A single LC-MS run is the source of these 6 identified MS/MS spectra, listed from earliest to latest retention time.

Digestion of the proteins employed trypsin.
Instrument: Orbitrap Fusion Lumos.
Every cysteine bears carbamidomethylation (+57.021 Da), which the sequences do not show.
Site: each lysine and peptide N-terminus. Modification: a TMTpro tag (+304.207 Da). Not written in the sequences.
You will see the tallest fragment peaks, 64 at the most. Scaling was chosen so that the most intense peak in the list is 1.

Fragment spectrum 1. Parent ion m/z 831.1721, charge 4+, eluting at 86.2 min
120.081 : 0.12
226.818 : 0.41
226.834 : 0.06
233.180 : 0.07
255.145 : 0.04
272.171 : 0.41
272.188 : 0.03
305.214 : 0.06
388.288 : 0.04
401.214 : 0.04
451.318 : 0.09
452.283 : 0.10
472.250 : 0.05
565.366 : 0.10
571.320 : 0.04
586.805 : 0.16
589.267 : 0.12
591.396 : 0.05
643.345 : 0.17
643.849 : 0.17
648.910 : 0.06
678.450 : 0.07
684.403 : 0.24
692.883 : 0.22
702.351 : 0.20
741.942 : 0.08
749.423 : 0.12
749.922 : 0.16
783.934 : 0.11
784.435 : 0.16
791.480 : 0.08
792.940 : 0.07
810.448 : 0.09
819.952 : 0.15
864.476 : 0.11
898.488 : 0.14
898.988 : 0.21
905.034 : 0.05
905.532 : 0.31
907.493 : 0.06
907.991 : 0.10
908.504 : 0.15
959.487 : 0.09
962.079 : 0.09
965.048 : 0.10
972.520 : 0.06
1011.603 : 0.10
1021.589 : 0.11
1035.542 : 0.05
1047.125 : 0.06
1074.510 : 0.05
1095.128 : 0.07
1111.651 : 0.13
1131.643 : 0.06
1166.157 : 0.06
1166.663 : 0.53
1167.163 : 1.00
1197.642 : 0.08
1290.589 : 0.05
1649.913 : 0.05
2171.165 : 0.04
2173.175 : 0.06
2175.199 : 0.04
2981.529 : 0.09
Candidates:
1. TAIMENAHLVLSAASFAESDGTVINNEGR | 90%
Assignments:
120.081 : 0.12 imm. F
226.818 : 0.41 ?
226.834 : 0.06 ?
233.180 : 0.07 ?
255.145 : 0.04 ?
272.171 : 0.41 ?
272.188 : 0.03 ?
305.214 : 0.06 whole tag
388.288 : 0.04 ?
401.214 : 0.04 y7++
451.318 : 0.09 ?
452.283 : 0.10 ?
472.250 : 0.05 ?
565.366 : 0.10 ?
571.320 : 0.04 ?
586.805 : 0.16 b8++
589.267 : 0.12 y5+
591.396 : 0.05 ?
643.345 : 0.17 b9++
643.849 : 0.17 b9++ iso1
648.910 : 0.06 ?
678.450 : 0.07 ?
684.403 : 0.24 ?
692.883 : 0.22 b10++
702.351 : 0.20 y6+
741.942 : 0.08 ?
749.423 : 0.12 b11++
749.922 : 0.16 b11++ iso1
783.934 : 0.11 b12-H2O++
784.435 : 0.16 b12-H2O++ iso1
791.480 : 0.08 ?
792.940 : 0.07 b12++
810.448 : 0.09 ?
819.952 : 0.15 b13-NH3++
864.476 : 0.11 ?
898.488 : 0.14 b15-H2O++
898.988 : 0.21 b15-H2O++ iso1
905.034 : 0.05 ?
905.532 : 0.31 ?
907.493 : 0.06 b15++
907.991 : 0.10 b15++ iso1
908.504 : 0.15 ?
959.487 : 0.09 y9+
962.079 : 0.09 ?
965.048 : 0.10 ?
972.520 : 0.06 b16-NH3++
1011.603 : 0.10 ?
1021.589 : 0.11 ?
1035.542 : 0.05 b7+
1047.125 : 0.06 ?
1074.510 : 0.05 y10+
1095.128 : 0.07 ?
1111.651 : 0.13 ?
1131.643 : 0.06 ?
1166.157 : 0.06 ?
1166.663 : 0.53 ?
1167.163 : 1.00 ?
1197.642 : 0.08 ?
1290.589 : 0.05 y12+
1649.913 : 0.05 ?
2171.165 : 0.04 ?
2173.175 : 0.06 ?
2175.199 : 0.04 ?
2981.529 : 0.09 ?
Probably mixed in: FILGEKGEVLDIVAEPR/3 at m/z 831.82, with 272.171: y2+, 472.250: y4+, 565.366: b2+, 571.320: y5+, 678.450: b3+, 684.403: y6+, 1197.642: y11+

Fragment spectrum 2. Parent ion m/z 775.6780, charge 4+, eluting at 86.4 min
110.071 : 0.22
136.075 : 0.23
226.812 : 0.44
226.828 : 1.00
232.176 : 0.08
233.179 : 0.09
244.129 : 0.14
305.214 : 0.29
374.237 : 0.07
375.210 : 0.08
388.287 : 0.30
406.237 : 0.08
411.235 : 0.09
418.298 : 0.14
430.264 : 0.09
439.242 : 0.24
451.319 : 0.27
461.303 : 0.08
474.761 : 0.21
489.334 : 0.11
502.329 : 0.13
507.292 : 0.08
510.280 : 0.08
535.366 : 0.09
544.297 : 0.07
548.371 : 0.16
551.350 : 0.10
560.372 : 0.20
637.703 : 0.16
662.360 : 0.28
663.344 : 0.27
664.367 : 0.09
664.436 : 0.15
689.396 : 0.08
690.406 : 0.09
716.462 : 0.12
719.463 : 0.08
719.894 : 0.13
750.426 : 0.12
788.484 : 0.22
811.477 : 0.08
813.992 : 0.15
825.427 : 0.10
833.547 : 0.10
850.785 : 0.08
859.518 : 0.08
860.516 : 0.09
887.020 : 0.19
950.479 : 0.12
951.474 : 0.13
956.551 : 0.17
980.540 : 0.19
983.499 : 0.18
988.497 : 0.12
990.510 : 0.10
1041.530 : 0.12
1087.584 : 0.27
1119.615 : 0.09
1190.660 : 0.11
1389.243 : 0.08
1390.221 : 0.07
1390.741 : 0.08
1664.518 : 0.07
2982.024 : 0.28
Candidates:
1. IAALDAGADDYLSKPFGIGELQAR | 90%
Assignments:
110.071 : 0.22 ?
136.075 : 0.23 imm. Y
226.812 : 0.44 ?
226.828 : 1.00 ?
232.176 : 0.08 ?
233.179 : 0.09 ?
244.129 : 0.14 ?
305.214 : 0.29 whole tag
374.237 : 0.07 ?
375.210 : 0.08 ?
388.287 : 0.30 ?
406.237 : 0.08 ?
411.235 : 0.09 ?
418.298 : 0.14 b1+
430.264 : 0.09 ?
439.242 : 0.24 ?
451.319 : 0.27 ?
461.303 : 0.08 ?
474.761 : 0.21 ?
489.334 : 0.11 b2+
502.329 : 0.13 ?
507.292 : 0.08 ?
510.280 : 0.08 ?
535.366 : 0.09 ?
544.297 : 0.07 y10++
548.371 : 0.16 ?
551.350 : 0.10 ?
560.372 : 0.20 b3+
637.703 : 0.16 ?
662.360 : 0.28 ?
663.344 : 0.27 ?
664.367 : 0.09 ?
664.436 : 0.15 ?
689.396 : 0.08 ?
690.406 : 0.09 ?
716.462 : 0.12 ?
719.463 : 0.08 ?
719.894 : 0.13 ?
750.426 : 0.12 ?
788.484 : 0.22 b5+
811.477 : 0.08 ?
813.992 : 0.15 ?
825.427 : 0.10 ?
833.547 : 0.10 ?
850.785 : 0.08 ?
859.518 : 0.08 b6+
860.516 : 0.09 ?
887.020 : 0.19 ?
950.479 : 0.12 ?
951.474 : 0.13 ?
956.551 : 0.17 ?
980.540 : 0.19 ?
983.499 : 0.18 ?
988.497 : 0.12 ?
990.510 : 0.10 ?
1041.530 : 0.12 ?
1087.584 : 0.27 y10+
1119.615 : 0.09 ?
1190.660 : 0.11 ?
1389.243 : 0.08 ?
1390.221 : 0.07 ?
1390.741 : 0.08 ?
1664.518 : 0.07 ?
2982.024 : 0.28 ?

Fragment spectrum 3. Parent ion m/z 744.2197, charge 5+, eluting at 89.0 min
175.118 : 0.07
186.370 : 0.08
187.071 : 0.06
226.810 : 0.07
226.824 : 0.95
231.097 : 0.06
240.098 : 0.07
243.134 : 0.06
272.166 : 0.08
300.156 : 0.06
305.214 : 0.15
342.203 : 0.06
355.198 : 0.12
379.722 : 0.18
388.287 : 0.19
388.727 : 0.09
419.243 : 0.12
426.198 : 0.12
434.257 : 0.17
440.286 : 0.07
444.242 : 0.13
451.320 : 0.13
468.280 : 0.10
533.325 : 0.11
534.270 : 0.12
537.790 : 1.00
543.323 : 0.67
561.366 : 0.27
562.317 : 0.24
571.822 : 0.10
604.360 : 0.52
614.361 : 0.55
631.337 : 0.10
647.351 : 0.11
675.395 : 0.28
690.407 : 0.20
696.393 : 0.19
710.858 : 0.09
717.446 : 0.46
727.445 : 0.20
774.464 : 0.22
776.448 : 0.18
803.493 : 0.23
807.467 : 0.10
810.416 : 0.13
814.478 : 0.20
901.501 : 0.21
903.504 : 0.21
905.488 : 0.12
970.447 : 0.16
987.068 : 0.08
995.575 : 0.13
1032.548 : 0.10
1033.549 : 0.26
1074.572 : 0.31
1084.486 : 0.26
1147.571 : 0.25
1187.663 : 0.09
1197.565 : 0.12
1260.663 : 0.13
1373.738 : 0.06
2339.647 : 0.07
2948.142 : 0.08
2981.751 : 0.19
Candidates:
1. EVALGENGIIEGAKPGTVLIDMSSIAPLASR | 99%
Assignments:
175.118 : 0.07 y1+
186.370 : 0.08 ?
187.071 : 0.06 ?
226.810 : 0.07 ?
226.824 : 0.95 ?
231.097 : 0.06 ?
240.098 : 0.07 ?
243.134 : 0.06 ?
272.166 : 0.08 y5++
300.156 : 0.06 LGE internal
305.214 : 0.15 whole tag
342.203 : 0.06 LID internal
355.198 : 0.12 PGTV internal
379.722 : 0.18 ?
388.287 : 0.19 ?
388.727 : 0.09 ?
419.243 : 0.12 ?
426.198 : 0.12 ?
434.257 : 0.17 b1+
440.286 : 0.07 ?
444.242 : 0.13 ?
451.320 : 0.13 ?
468.280 : 0.10 PGTVL internal
533.325 : 0.11 b2+
534.270 : 0.12 ?
537.790 : 1.00 ?
543.323 : 0.67 y5+
561.366 : 0.27 GAK internal
562.317 : 0.24 ?
571.822 : 0.10 ?
604.360 : 0.52 b3+
614.361 : 0.55 y6+
631.337 : 0.10 ?
647.351 : 0.11 ?
675.395 : 0.28 ?
690.407 : 0.20 EGAK internal
696.393 : 0.19 ?
710.858 : 0.09 ?
717.446 : 0.46 b4+
727.445 : 0.20 y7+
774.464 : 0.22 b5+
776.448 : 0.18 ?
803.493 : 0.23 ?
807.467 : 0.10 ?
810.416 : 0.13 ?
814.478 : 0.20 y8+
901.501 : 0.21 y9+
903.504 : 0.21 b6+
905.488 : 0.12 ?
970.447 : 0.16 ?
987.068 : 0.08 b14-NH3++
995.575 : 0.13 b14++
1032.548 : 0.10 y10+
1033.549 : 0.26 ?
1074.572 : 0.31 b8+
1084.486 : 0.26 ?
1147.571 : 0.25 y11+
1187.663 : 0.09 b9+
1197.565 : 0.12 ?
1260.663 : 0.13 y12+
1373.738 : 0.06 y13+
2339.647 : 0.07 ?
2948.142 : 0.08 ?
2981.751 : 0.19 ?

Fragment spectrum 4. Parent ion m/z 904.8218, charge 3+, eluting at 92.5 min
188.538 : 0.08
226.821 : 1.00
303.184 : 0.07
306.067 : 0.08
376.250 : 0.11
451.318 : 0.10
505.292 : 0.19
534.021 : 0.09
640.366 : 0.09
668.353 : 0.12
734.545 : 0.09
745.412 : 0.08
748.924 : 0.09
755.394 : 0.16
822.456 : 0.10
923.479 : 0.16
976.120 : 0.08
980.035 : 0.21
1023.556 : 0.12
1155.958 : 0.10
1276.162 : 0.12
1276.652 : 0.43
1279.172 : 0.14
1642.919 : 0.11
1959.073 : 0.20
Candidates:
1. AEYSPAFFGEELFAELRK | 90%
Assignments:
188.538 : 0.08 ?
226.821 : 1.00 ?
303.184 : 0.07 ?
306.067 : 0.08 ?
376.250 : 0.11 b1+
451.318 : 0.10 y1+
505.292 : 0.19 b2+
534.021 : 0.09 ?
640.366 : 0.09 a3+
668.353 : 0.12 b3+
734.545 : 0.09 ?
745.412 : 0.08 ?
748.924 : 0.09 ?
755.394 : 0.16 b4+
822.456 : 0.10 ?
923.479 : 0.16 b6+
976.120 : 0.08 ?
980.035 : 0.21 ?
1023.556 : 0.12 ?
1155.958 : 0.10 ?
1276.162 : 0.12 ?
1276.652 : 0.43 ?
1279.172 : 0.14 ?
1642.919 : 0.11 y11+
1959.073 : 0.20 ?

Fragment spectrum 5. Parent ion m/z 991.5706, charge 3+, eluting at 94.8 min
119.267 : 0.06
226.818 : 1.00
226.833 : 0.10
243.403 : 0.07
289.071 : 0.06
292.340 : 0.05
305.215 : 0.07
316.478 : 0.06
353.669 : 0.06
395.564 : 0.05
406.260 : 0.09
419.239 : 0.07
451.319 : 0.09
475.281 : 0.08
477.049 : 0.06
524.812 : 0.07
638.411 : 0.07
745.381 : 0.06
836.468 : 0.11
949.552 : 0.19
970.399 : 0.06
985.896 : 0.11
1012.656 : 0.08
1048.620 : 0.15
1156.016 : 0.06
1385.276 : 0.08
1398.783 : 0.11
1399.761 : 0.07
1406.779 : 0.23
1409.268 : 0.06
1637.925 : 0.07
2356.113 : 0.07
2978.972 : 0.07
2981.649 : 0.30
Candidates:
1. TLSETIVQLIEDAENKEK | 90%
Assignments:
119.267 : 0.06 ?
226.818 : 1.00 ?
226.833 : 0.10 ?
243.403 : 0.07 ?
289.071 : 0.06 ?
292.340 : 0.05 ?
305.215 : 0.07 whole tag
316.478 : 0.06 ?
353.669 : 0.06 ?
395.564 : 0.05 ?
406.260 : 0.09 b1+
419.239 : 0.07 ?
451.319 : 0.09 y1+
475.281 : 0.08 ?
477.049 : 0.06 ?
524.812 : 0.07 ?
638.411 : 0.07 ?
745.381 : 0.06 ?
836.468 : 0.11 b5+
949.552 : 0.19 b6+
970.399 : 0.06 ?
985.896 : 0.11 prec-NH3+++
1012.656 : 0.08 y3+
1048.620 : 0.15 b7+
1156.016 : 0.06 ?
1385.276 : 0.08 ?
1398.783 : 0.11 ?
1399.761 : 0.07 ?
1406.779 : 0.23 ?
1409.268 : 0.06 ?
1637.925 : 0.07 ?
2356.113 : 0.07 ?
2978.972 : 0.07 ?
2981.649 : 0.30 ?

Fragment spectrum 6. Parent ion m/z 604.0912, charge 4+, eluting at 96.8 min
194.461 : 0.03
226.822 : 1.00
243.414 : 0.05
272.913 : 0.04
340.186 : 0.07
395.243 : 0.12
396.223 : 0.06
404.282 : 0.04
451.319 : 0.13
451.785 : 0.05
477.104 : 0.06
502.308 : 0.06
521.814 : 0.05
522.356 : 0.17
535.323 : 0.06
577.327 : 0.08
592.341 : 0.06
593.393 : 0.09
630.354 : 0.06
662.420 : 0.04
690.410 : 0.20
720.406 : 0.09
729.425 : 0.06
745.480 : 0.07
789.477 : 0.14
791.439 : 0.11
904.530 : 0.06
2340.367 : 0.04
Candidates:
1. VMGQALPELVDQVVEVVQR | 90%
Assignments:
194.461 : 0.03 ?
226.822 : 1.00 ?
243.414 : 0.05 ?
272.913 : 0.04 ?
340.186 : 0.07 ?
395.243 : 0.12 ?
396.223 : 0.06 ?
404.282 : 0.04 b1+
451.319 : 0.13 ?
451.785 : 0.05 ?
477.104 : 0.06 ?
502.308 : 0.06 ?
521.814 : 0.05 ?
522.356 : 0.17 ?
535.323 : 0.06 b2+
577.327 : 0.08 ?
592.341 : 0.06 b3+
593.393 : 0.09 ?
630.354 : 0.06 y5+
662.420 : 0.04 ?
690.410 : 0.20 ?
720.406 : 0.09 b4+
729.425 : 0.06 y6+
745.480 : 0.07 ?
789.477 : 0.14 ?
791.439 : 0.11 b5+
904.530 : 0.06 b6+
2340.367 : 0.04 ?
Probably mixed in: SAGGIVLTGSAAAK/3 at m/z 604.37, with 451.319: y1+, 522.356: y2+, 577.327: b4+, 593.393: y3+, 690.410: b5+, 789.477: b6+